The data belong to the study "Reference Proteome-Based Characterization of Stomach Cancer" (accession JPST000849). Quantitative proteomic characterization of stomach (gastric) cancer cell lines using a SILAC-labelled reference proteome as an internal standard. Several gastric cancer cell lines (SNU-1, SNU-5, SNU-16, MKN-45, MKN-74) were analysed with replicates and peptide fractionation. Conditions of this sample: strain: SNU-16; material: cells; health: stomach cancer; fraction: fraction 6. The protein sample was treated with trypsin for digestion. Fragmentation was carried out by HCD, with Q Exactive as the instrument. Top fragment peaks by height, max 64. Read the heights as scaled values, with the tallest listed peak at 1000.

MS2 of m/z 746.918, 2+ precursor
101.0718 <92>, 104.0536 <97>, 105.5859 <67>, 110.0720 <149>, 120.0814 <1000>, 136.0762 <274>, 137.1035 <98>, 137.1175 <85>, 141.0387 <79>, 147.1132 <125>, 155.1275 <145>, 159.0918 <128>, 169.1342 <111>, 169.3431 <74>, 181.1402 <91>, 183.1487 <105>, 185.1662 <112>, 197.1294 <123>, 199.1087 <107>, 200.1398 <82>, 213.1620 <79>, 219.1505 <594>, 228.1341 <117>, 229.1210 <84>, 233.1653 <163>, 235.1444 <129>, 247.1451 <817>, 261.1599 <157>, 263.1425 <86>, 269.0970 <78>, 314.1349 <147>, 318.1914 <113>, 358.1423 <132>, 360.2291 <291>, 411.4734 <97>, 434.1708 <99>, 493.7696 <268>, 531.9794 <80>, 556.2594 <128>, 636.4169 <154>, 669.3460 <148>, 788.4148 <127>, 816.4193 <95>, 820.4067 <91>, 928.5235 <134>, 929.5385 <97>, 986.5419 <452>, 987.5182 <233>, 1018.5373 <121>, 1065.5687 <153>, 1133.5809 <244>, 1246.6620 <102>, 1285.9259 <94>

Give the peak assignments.
155.1275	y1 +K(+8)
318.1914	y2 +Y
493.7696	y8^2
247.1451	b2 +FV
360.2291	b3 +I
137.1175	y1-H2O
219.1505	a2
185.1662	internal-VI-CO
199.1087	internal-PT
213.1620	internal-VI
229.1210	internal-DL
233.1653	internal-IF-CO
261.1599	internal-IF
314.1349	internal-PTD
556.2594	internal-PTDLE
669.3460	internal-PTDLEI
120.0814	imm F
136.0762	imm Y

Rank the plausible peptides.
#1 FVIFPTDLEIYK(+8) 99%

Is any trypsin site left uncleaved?
There are none.